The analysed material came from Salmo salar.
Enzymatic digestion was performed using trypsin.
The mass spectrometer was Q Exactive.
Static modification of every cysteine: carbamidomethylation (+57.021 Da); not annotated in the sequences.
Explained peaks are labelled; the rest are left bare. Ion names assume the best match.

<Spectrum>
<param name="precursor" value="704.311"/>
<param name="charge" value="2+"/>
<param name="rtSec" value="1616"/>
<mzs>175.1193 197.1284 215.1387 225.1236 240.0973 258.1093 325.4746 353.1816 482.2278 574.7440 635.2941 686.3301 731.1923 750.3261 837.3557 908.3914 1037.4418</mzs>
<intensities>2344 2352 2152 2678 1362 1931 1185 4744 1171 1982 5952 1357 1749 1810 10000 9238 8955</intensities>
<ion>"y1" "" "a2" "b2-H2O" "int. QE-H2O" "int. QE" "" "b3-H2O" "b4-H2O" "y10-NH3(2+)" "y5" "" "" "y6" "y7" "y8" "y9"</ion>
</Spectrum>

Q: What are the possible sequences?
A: ELQEASDCNSVR
Chance of being right: 0.99
Alternatives: -

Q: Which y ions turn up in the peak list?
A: y1, y5, y6, y7, y8 and y9.

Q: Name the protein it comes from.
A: Tumor necrosis factor receptor superfamily member 11B (TR11B, B5XE89), residues 299 to 310.

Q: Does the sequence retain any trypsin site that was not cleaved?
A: No.